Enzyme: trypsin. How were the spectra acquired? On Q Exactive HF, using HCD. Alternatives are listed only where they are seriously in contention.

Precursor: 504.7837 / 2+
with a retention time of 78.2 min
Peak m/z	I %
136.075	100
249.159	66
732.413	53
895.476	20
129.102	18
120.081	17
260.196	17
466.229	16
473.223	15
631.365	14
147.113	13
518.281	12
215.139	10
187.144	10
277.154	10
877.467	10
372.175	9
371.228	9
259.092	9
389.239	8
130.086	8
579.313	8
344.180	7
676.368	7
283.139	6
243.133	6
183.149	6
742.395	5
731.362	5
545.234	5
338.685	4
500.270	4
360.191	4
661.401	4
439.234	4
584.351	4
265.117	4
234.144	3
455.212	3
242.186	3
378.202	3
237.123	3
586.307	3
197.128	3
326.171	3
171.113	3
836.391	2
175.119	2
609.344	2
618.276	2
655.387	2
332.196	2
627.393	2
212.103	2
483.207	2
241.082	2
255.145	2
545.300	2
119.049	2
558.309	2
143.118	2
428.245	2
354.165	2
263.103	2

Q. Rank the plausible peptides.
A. LYTLEELK - 99%

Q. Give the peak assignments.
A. 136.08: Y immonium, 249.16: a2, 732.41: y6, 895.48: y7, 129.10: y1-H2O, 260.20: y2, 473.22: internal TLEE, 631.37: y5, 147.11: y1, 518.28: y4, 215.14: internal TL, 187.14: internal TL-CO, 277.15: b2, 877.47: y7-H2O, 372.18: internal LEE, 371.23: y3-H2O, 259.09: internal EE, 389.24: y3, 130.09: y1-NH3, 344.18: internal TLE, 243.13: internal LE, 731.36: b6-H2O, 500.27: y4-H2O, 360.19: b3-H2O, 439.23: y7-H2O++, 265.12: internal YT, 242.19: y2-H2O, 378.20: b3, 237.12: internal YT-CO, 197.13: internal TL-H2O, 326.17: internal TLE-H2O, 241.08: internal EE-H2O, 354.17: internal LEE-H2O